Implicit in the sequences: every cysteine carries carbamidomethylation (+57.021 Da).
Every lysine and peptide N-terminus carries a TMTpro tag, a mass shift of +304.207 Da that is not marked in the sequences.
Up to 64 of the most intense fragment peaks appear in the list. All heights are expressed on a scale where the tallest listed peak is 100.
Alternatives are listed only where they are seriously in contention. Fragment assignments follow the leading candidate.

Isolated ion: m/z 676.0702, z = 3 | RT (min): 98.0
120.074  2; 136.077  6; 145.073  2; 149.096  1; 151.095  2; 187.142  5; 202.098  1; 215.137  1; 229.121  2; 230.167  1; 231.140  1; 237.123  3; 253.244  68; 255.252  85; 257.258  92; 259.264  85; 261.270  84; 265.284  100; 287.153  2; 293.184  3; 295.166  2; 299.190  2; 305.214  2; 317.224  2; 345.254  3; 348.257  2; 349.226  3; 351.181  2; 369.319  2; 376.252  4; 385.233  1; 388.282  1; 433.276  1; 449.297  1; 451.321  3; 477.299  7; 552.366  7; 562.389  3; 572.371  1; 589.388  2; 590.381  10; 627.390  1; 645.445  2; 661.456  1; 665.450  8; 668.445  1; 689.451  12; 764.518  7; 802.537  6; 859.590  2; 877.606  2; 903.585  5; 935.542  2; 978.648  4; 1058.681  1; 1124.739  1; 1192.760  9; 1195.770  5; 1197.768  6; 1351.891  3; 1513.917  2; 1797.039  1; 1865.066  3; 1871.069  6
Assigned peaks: 136.077 [Y immonium]; 305.214 [whole tag]; 1058.681 [y6]; 1513.917 [b9]
Call: SGYLAGDKLLPQR
ID confidence: about even, 60%
Other contenders: none close

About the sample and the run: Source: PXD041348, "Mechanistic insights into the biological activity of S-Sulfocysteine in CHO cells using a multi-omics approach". In terms of species, the sample is from Cricetulus griseus. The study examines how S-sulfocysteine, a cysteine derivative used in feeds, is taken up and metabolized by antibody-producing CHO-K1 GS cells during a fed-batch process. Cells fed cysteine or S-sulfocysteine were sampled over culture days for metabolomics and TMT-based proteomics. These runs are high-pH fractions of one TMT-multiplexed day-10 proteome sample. Sample conditions: run type: fraction series; strain: CHO-K1 GS; material: cells; extract: tryptic peptides, high pH reversed-phase fraction; fraction: fraction 4. The peptides come from proteins digested with trypsin. The mass spectrometer used for acquisition was timsTOF Pro.